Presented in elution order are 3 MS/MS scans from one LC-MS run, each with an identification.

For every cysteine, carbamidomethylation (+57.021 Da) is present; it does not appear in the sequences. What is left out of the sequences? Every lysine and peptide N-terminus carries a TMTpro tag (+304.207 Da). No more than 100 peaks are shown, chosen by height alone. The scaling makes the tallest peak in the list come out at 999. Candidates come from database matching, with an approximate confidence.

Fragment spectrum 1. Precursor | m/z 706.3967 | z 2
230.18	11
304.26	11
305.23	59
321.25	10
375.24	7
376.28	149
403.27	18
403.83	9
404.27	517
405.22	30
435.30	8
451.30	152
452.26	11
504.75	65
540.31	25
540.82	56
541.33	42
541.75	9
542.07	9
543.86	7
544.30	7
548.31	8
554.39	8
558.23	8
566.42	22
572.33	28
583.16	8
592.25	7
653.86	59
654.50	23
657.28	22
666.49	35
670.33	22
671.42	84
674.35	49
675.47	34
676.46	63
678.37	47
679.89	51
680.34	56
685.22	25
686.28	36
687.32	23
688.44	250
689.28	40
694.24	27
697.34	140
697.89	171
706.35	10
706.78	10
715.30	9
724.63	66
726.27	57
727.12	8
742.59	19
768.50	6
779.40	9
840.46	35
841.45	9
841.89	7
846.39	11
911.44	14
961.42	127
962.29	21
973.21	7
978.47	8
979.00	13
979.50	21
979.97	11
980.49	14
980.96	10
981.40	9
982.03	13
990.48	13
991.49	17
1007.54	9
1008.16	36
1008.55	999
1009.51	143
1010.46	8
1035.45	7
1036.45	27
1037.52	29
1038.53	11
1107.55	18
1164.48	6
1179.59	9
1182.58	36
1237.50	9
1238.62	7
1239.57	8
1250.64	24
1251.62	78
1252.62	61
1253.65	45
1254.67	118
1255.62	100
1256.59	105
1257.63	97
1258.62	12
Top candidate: VPANCDK
Match probability: 99%
Marked peaks: 1008.55 = y(6), 404.27 = b(1), 451.30 = y(1), 376.28 = a(1), 1009.51 = y(6) iso1, 697.34 = parent-H2O(2+), 961.42 = b(6), 504.75 = y(6)(2+), 726.27 = y(3), 686.28 = b(4), 840.46 = y(4), 405.22 = b(1) iso1, 572.33 = b(3), 566.42 = y(2), 962.29 = b(6) iso1, 452.26 = y(1) iso1, 841.45 = y(4) iso1, 727.12 = y(3) iso1

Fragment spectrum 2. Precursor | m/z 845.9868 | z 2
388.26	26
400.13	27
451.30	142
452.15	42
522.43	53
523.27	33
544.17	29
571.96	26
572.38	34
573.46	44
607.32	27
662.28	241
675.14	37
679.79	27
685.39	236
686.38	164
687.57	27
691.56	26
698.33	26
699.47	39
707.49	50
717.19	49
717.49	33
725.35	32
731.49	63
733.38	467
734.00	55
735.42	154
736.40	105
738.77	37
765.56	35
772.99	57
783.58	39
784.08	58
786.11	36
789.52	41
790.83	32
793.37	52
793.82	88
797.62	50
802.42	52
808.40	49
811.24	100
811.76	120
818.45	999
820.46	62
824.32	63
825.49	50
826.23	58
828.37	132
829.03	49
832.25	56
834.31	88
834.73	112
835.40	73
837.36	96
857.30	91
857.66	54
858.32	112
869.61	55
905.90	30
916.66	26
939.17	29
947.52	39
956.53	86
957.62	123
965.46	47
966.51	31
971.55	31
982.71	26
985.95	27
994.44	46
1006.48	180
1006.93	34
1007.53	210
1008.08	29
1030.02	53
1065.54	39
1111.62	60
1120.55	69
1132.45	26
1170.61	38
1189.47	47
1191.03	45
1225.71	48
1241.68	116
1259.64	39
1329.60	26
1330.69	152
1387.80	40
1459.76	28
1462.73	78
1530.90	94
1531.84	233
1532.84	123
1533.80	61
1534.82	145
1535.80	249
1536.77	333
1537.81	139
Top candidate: GPLYVGDYAK
Match probability: 90%
Marked peaks: 685.39 = y(3), 1006.48 = b(7), 735.42 = b(4), 451.30 = y(1), 956.53 = y(6), 522.43 = y(2), 707.49 = a(4), 452.15 = y(1) iso1, 572.38 = b(3), 717.49 = b(4)-H2O

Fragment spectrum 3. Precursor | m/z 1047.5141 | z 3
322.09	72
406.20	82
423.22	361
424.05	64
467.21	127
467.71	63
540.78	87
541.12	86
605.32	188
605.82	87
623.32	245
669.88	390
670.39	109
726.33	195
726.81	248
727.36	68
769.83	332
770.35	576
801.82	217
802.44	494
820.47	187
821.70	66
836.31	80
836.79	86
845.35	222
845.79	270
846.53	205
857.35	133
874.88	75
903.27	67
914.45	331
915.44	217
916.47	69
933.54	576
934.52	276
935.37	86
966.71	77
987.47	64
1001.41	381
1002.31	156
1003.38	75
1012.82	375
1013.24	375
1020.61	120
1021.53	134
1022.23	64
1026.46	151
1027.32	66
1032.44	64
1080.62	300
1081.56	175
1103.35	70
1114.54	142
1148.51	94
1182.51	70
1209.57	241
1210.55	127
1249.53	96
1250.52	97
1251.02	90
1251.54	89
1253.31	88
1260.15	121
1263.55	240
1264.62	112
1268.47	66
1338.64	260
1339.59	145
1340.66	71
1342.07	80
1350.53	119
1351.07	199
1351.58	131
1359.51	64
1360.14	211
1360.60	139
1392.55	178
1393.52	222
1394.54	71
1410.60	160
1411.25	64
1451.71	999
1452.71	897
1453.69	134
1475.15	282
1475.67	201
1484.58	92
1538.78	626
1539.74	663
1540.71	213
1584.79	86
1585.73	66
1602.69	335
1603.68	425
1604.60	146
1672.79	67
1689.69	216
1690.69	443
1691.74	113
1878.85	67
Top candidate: SGLEEIFEEISPIEDFSGSM(ox)SLTFR
Match probability: 99%
Marked peaks: 1451.71 = b(10), 1452.71 = b(10) iso1, 1539.74 = b(11) iso1, 1538.78 = b(11), 770.35 = y(6), 933.54 = b(6), 669.88 = b(9)(2+), 1001.41 = y(9), 423.22 = y(3), 1602.69 = y(14), 769.83 = b(11)(2+), 914.45 = y(8), 1080.62 = b(7), 934.52 = b(6) iso1, 845.79 = y(15)(2+), 1338.64 = b(9), 623.32 = y(5), 1209.57 = b(8), 1263.55 = y(11), 801.82 = y(14)(2+), 1689.69 = y(15), 1360.14 = b(22)(2+), 605.32 = y(5)-H2O or b(8)(2+), 820.47 = b(5), 1392.55 = y(12), 1081.56 = b(7) iso1, 1410.60 = b(23)(2+), 1002.31 = y(9) iso1, 1339.59 = b(9) iso1, 1114.54 = b(17)(2+), 857.35 = y(7), 1210.55 = b(8) iso1, 1264.62 = y(11) iso1, 1250.52 = b(20)-H2O(2+), 1148.51 = y(10), 540.78 = b(7)(2+), 406.20 = y(3)-NH3, 836.31 = y(15)-H2O(2+), 966.71 = y(17)(2+), 874.88 = b(13)(2+), 322.09 = y(2), 1672.79 = y(15)-NH3, 424.05 = y(3) iso1

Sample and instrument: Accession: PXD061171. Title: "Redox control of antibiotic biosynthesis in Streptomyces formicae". Sampled organism(s): Streptomyces formicae. Sample details: material: whole-cell biomass; medium: SFM agar; time: 5 days growth. Protein cleavage by trypsin. These are CID spectra acquired on Orbitrap Eclipse. Fragments were measured at unit resolution, so match them within 0.5 m/z.